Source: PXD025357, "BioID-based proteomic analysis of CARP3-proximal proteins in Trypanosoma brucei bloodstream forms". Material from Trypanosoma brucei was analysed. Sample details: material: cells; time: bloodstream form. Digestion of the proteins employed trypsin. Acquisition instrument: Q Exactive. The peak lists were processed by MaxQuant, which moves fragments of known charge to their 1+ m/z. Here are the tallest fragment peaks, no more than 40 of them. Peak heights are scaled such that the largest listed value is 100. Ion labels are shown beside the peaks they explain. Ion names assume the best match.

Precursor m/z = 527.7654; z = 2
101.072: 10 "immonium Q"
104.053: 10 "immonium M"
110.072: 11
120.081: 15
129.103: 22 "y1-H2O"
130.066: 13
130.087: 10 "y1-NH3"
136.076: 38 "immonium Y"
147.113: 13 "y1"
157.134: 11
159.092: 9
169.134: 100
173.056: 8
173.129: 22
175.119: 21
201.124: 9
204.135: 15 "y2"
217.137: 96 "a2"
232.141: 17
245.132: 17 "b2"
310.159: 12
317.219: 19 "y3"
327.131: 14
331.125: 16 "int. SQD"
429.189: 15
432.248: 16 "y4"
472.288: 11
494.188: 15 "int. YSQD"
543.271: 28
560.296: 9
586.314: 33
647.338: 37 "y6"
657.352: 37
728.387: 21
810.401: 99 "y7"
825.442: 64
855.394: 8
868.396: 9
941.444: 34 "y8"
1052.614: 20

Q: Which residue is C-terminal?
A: Lysine (K).

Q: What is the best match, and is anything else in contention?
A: IMYSQDLGK
ID confidence: 99%

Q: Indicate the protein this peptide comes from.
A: Nodulin-like domain-containing protein (Tb03.26J7.120, Q580N5), residues 463 to 471; it is shared, with other genes numbering 3.

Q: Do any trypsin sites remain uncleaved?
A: Missed sites: 0.